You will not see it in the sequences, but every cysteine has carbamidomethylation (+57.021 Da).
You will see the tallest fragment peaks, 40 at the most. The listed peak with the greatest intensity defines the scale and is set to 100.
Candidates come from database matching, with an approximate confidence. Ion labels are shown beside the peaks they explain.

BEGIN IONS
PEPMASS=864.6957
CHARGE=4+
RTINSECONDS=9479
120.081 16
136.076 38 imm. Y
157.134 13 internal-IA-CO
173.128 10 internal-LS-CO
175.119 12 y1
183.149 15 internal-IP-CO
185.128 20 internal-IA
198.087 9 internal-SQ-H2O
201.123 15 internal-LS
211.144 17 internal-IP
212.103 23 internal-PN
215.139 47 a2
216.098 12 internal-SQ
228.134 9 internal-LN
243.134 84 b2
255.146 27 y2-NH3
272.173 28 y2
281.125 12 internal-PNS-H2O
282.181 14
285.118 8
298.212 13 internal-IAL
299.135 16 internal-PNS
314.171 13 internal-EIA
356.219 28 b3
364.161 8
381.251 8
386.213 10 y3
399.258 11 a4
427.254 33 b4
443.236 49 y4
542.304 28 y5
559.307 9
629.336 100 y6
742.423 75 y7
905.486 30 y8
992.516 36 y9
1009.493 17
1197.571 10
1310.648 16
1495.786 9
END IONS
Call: IEIALSTLNDSLSHIEIPNSTSQSYISVGNPR, probability 90%
Mods: none
Chemical formula: C149H243N41O53
Calculated monoisotopic mass: 3454.7580 Da
Matched intensity: 88%
Cleavages seen: 12 of 31
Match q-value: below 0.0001
Protein: Universal stress protein F (uspF, B4EVN0)
Protein positions: 65-96
Protein's organism: Proteus mirabilis
Observed mass: 3454.754 Da

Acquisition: The study covers Candida albicans and Proteus mirabilis HI4320. Pellets were bead-beaten in SDS lysis buffer; supernatants were concentrated on C4 SPE. Proteins were reduced, alkylated, acetone-precipitated and digested with trypsin/LysC. Nano-LC on a 50 cm C18 column, positive ESI, Q Exactive HF data-dependent Top15 HCD, label-free. The protease here was trypsin. Note that the instrument was Q Exactive HF.